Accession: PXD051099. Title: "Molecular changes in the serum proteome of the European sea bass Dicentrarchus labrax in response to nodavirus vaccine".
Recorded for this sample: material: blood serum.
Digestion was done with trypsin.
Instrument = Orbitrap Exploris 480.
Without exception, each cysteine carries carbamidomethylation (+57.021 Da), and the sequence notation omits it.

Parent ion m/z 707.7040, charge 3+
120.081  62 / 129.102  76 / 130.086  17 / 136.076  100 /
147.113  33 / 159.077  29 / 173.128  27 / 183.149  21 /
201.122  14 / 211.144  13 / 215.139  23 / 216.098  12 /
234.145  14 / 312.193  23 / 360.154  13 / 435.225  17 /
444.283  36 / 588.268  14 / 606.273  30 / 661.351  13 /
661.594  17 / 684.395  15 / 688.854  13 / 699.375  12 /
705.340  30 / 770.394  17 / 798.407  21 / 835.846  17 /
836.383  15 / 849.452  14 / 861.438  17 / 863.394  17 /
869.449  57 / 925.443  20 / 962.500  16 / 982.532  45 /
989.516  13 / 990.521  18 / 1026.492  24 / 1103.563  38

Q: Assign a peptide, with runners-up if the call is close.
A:
1. RQDTSPLALITGM(ox)NYPLSK (confidence 0.99)

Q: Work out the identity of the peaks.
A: 129.102 = y1-H2O, 130.086 = y1-NH3, 136.076 = immonium Y, 147.113 = y1, 234.145 = y2, 435.225 = b8(2+), 444.283 = y4, 588.268 = b5, 798.407 = b7, 869.449 = b8, 925.443 = y8, 982.532 = b9, 1026.492 = y9

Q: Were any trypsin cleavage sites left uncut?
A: Missed cleavages: 1; C-terminal to R1.

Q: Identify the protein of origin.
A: Vitellogenin domain-containing protein (pum2, A0A8C4GTF6), residues 196 to 214.

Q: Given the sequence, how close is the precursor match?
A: Expected m/z 707.7051; deviation -1.6 ppm.

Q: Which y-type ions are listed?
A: y1, y2, y4, y8 and y9.